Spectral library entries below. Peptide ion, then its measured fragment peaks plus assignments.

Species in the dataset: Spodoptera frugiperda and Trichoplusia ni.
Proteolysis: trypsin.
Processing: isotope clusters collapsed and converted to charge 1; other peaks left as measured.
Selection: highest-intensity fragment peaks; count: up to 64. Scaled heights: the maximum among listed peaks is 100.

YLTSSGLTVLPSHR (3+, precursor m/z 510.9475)
[136.076,39] immonium Y;
[157.134,3];
[161.092,3] int TS-28;
[171.077,1] int TS-18;
[173.129,3] int TV-28;
[175.119,9] y1;
[189.087,3] int TS;
[201.124,4] int TV;
[215.139,1] int LT;
[248.635,10] y4^2;
[249.160,39] a2;
[258.144,1] int SGL;
[277.155,11] b2;
[305.177,2] y5^2;
[308.161,6];
[312.182,1] y2;
[315.130,1];
[326.169,6];
[333.142,2] int TSSG;
[341.184,3];
[357.214,2];
[359.194,3] int SGLT;
[378.202,2] b3;
[379.197,5];
[397.209,3];
[399.211,7] y3;
[403.208,2];
[410.202,1];
[418.231,3];
[428.211,4];
[446.224,3];
[478.254,1] y4-18;
[479.237,5] y4-17;
[480.754,2];
[496.263,100] y4;
[529.263,4];
[547.275,1];
[551.330,7];
[592.312,2];
[609.348,40] y5;
[621.314,4];
[627.841,4] y12^2;
[628.331,6];
[704.368,2] b7-18;
[708.417,25] y6;
[721.438,2];
[741.414,2];
[787.400,5];
[792.429,2];
[805.410,11] b8-18;
[809.464,39] y7;
[823.424,3] b8;
[878.901,3];
[886.459,2];
[904.470,5] b9-18;
[922.551,5] y8;
[979.576,5] y9;
[980.562,3];
[1019.542,31];
[1066.600,9] y10;
[1153.620,1];
[1236.677,2] y12-18;
[1655.735,3];
[1757.782,4]
Conf.: 0.99

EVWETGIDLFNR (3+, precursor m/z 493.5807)
[120.081,30] immonium F;
[124.025,3];
[130.065,3];
[133.086,4];
[138.421,3];
[140.073,3];
[143.119,4];
[147.112,5];
[155.083,3];
[156.102,2];
[159.077,3] int TG;
[159.092,25] immonium W;
[169.099,3];
[170.061,3];
[175.120,21] y1;
[183.113,17];
[183.148,5];
[197.128,6];
[201.123,28] a2;
[203.122,4];
[211.144,4];
[218.147,3];
[225.542,3];
[229.119,12] b2;
[235.108,44];
[248.182,3];
[249.157,4];
[252.134,4];
[260.198,7];
[263.103,92];
[270.106,4];
[272.136,4] y2-17;
[274.188,8];
[289.163,21] y2;
[308.195,5];
[311.653,3];
[316.130,8] int WE;
[364.235,5];
[365.191,6];
[387.273,12];
[394.145,15];
[397.187,6] b3-18;
[415.201,4] b3;
[417.222,6];
[419.207,4] y3-17;
[436.230,93] y3;
[466.264,5];
[502.301,13];
[516.293,7];
[549.315,33] y4;
[555.251,4];
[559.648,3];
[599.315,7];
[601.255,4];
[616.342,25];
[627.311,4];
[645.329,44];
[664.342,100] y5;
[684.300,4] b6-18;
[702.310,5] b6;
[713.053,4];
[935.492,5] y8
Conf.: 0.99

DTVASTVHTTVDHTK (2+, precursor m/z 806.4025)
[178.211,6];
[187.145,11];
[189.088,4] a2;
[199.072,13] b2-18;
[215.140,3];
[217.082,20] b2;
[230.151,3] y2-18;
[239.115,8] int HT;
[248.162,15] y2;
[270.146,8];
[298.140,43] b3-18;
[316.150,21] b3;
[329.185,14];
[341.184,4];
[367.213,10] y3-18;
[385.221,19] y3;
[387.188,20] b4;
[456.213,3] b5-18;
[487.252,3];
[500.253,10] y4;
[535.292,3];
[539.247,13];
[554.261,11];
[557.260,11] b6-18;
[599.319,4] y5;
[624.352,10];
[625.349,17];
[639.831,9] y12-18^2;
[656.326,4] b7-18;
[700.371,11] y6;
[707.328,3];
[783.409,15] y7-18;
[801.414,32] y7;
[810.376,3];
[811.396,4] b8;
[841.400,4];
[912.453,13] b9;
[920.462,18] y8-18;
[927.476,3];
[938.469,67] y8;
[1019.528,3] y9-18;
[1037.535,25] y9;
[1043.497,3];
[1079.536,3];
[1094.553,4] b11-18;
[1113.560,4];
[1116.516,3];
[1121.585,4];
[1138.595,16] y10;
[1139.583,8];
[1172.539,3];
[1207.615,14] y11-18;
[1208.600,12] y11-17;
[1210.589,56];
[1225.626,62] y11;
[1227.590,35] b12;
[1278.647,13] y12-18;
[1296.654,41] y12;
[1296.664,14];
[1395.731,17] y13;
[1396.691,3];
[1465.708,7] b14;
[1593.783,34];
[1611.804,100] p
Conf.: 0.99

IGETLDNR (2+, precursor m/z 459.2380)
[129.102,4];
[136.076,2];
[143.118,4] a2;
[158.092,1] y1-17;
[167.056,1];
[169.133,1];
[171.099,1];
[171.113,13] b2;
[175.119,10] y1;
[183.113,1];
[187.071,1] int GE;
[215.103,1];
[225.043,4];
[239.095,1];
[272.135,4] y2-17;
[288.120,2] int GET;
[289.162,28] y2;
[290.144,3];
[300.156,1] b3;
[334.186,1];
[344.693,1];
[383.193,1] b4-18;
[387.166,1] y3-17;
[404.189,7] y3;
[424.218,1];
[426.221,5];
[517.273,9] y4;
[528.254,2];
[542.786,4];
[589.284,7];
[600.307,2] y5-18;
[618.321,27] y5;
[670.356,1];
[688.380,7];
[702.374,4];
[711.349,1];
[728.365,4];
[729.349,3] y6-18;
[747.367,19] y6;
[786.367,13];
[804.386,100] y7;
[817.396,8]
Conf.: 0.99